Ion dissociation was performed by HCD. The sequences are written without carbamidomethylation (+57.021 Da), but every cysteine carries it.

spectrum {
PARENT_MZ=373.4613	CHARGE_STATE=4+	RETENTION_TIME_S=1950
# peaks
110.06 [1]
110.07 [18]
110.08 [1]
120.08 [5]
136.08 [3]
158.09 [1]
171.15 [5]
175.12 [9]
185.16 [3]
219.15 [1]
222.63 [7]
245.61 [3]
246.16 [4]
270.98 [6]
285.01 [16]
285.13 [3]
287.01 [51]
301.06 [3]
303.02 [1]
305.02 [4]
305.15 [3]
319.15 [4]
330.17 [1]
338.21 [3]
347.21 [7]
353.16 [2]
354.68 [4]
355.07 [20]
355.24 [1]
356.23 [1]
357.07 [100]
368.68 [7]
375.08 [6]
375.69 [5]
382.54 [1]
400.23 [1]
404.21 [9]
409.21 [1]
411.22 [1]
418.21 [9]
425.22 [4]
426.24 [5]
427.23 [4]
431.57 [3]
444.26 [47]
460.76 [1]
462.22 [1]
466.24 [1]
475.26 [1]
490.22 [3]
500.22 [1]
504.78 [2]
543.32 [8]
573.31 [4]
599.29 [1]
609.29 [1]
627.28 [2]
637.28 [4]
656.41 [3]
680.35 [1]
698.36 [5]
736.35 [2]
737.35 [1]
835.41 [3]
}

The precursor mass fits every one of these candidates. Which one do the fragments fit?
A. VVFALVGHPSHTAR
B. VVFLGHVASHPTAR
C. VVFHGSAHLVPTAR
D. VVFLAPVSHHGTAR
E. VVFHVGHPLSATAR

Option: C; peptide: VVFHGSAHLVPTAR. Totals of matched b and y ions: 6 for A, 8 for B, 14 for C, 6 for D and 7 for E.

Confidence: 99%
Ions assigned: 444.26 = y4 | 110.07 = imm(H) | 175.12 = y1 | 418.21 = b8²⁺ | 543.32 = y5 | 222.63 = y4²⁺ | 347.21 = y3 | 171.15 = a2 | 120.08 = imm(F) | 426.24 = y4-H2O | 698.36 = b7 | 246.16 = y2 | 427.23 = y4-NH3 | 573.31 = y11²⁺ | 835.41 = b8 | 656.41 = y6 | 431.57 = y12³⁺ | 504.78 = y10²⁺ | 353.16 = HGSA internal | 382.54 = y11³⁺ | 158.09 = y1-NH3 | 680.35 = b7-H2O | 330.17 = y3-NH3 | 409.21 = b8-H2O²⁺